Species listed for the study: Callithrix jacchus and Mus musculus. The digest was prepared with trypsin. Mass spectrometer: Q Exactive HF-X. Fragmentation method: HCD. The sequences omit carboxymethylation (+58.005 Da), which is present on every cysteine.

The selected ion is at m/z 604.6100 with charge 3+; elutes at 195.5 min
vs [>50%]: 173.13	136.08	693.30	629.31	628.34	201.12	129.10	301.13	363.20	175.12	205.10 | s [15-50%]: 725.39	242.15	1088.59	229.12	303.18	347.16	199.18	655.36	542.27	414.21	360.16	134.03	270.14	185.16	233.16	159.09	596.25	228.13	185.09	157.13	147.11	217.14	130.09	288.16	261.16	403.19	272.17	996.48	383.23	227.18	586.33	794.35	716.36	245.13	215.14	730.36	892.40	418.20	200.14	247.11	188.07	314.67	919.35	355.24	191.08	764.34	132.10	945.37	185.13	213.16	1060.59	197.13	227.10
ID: YHIQICTTTPCM(+15.99)LR 99%
Chemical formula: C76H122N20O25S3; Monoisotopic mass: 1810.8052 Da; Precursor mass error: +1.6 ppm; Organism: Callithrix jacchus; Measured neutral mass: 1810.808 Da; Order not fixed by the main ion series: Y1-H2, C6-T8, C11-L13
Ion assignments: [(136.08, "imm. Y"), (693.30, "y5"), (629.31, "y5-CH4SO"), (301.13, "b2"), (175.12, "y1"), (347.16, "y5^2"), (655.36, "b5"), (542.27, "b4"), (414.21, "b3"), (596.25, "y4"), (794.35, "y6"), (730.36, "y6-CH4SO"), (355.24, "internal IQI")]